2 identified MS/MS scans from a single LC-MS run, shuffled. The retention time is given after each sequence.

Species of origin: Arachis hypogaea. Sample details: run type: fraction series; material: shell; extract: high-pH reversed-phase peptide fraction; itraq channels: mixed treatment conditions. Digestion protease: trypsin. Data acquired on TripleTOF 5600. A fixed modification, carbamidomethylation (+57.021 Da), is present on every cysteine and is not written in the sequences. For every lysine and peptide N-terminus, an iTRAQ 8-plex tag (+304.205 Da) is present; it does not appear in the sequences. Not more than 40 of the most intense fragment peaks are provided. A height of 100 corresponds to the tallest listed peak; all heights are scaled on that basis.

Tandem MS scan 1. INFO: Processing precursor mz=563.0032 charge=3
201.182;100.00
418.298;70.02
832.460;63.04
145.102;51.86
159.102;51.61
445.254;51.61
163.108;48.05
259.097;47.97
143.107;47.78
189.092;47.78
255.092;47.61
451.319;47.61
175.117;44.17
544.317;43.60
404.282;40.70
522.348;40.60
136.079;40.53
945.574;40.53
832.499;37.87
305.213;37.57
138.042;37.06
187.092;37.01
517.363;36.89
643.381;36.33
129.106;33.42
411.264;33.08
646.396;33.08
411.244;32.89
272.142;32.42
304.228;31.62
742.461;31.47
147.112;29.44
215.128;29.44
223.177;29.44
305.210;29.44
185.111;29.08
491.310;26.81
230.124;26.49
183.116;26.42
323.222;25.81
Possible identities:
1) VLEADIVVVGVGGR 99%
Fragment assignments:
m/z 175.117: y1
m/z 305.210: whole tag
m/z 404.282: b1
m/z 445.254: y5
m/z 517.363: b2
m/z 544.317: y6
m/z 643.381: y7
m/z 646.396: b3
m/z 742.461: y8
m/z 832.460: b5
m/z 945.574: b6
RT: 39.1 min

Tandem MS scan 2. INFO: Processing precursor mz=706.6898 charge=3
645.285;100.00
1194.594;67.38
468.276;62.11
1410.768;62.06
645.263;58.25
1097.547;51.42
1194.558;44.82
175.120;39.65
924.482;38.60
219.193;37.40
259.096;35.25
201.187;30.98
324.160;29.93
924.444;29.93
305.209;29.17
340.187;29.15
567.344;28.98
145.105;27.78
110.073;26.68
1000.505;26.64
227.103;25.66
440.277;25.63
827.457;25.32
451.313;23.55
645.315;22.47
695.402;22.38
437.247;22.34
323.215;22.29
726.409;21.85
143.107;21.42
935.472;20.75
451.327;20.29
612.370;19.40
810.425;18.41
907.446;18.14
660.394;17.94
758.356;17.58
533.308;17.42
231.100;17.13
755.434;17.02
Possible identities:
1) YVQN(+0.98)NPPELIPEEDR 90%
2) YVQNN(+0.98)PPELIPEEDR 5%
These differ only in where the modification sits.
Fragment assignments, assuming the first:
m/z 175.120: y1
m/z 227.103: internal PE
m/z 340.187: internal PEL
m/z 440.277: a1
m/z 468.276: b1
m/z 567.344: b2
m/z 645.285: y5
m/z 695.402: b3
m/z 758.356: y6
m/z 810.425: b4
m/z 907.446: b5-NH3
m/z 924.482: b5
m/z 1000.505: y8
m/z 1097.547: y9
m/z 1194.594: y10
RT: 23.2 min